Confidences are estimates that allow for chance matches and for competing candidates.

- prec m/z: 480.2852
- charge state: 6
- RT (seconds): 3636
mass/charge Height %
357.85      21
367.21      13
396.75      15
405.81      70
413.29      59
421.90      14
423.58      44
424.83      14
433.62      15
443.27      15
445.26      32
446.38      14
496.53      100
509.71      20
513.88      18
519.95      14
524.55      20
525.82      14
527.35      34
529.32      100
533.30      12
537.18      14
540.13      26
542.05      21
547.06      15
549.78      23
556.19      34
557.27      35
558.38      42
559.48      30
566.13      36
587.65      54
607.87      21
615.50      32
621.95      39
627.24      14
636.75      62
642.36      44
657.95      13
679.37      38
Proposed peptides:
#1 M(+15.99)LIPKENRKAIHQALFQQGVLVAKK	0.90
Mods: oxidation on M1
Elemental formula: C130H222N38O33S
Calculated mass: 2875.6582 Da
Precursor mass error: +3.2 ppm
Protein: Small ribosomal subunit protein eS10B (rps1002, O13614)
Position in protein: 1-25
Stretches of unproven order: M1-V20, V22-K25
Peak annotations: 421.90 -> b7++ or y8++, 445.26 -> y4, 558.38 -> y5, 679.37 -> y18+++ or b17+++

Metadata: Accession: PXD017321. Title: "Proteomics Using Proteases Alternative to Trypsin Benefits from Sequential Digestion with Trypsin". Biological source: Schizosaccharomyces pombe OY26. Sample conditions: strain: oy26; material: whole cell lysate; extract: in-gel digest with AspN. Protein digestion was performed with Asp-N. Precursors were fragmented using CID; instrument: LTQ Orbitrap Elite. Fragments were measured at unit resolution, so match them within 0.5 m/z.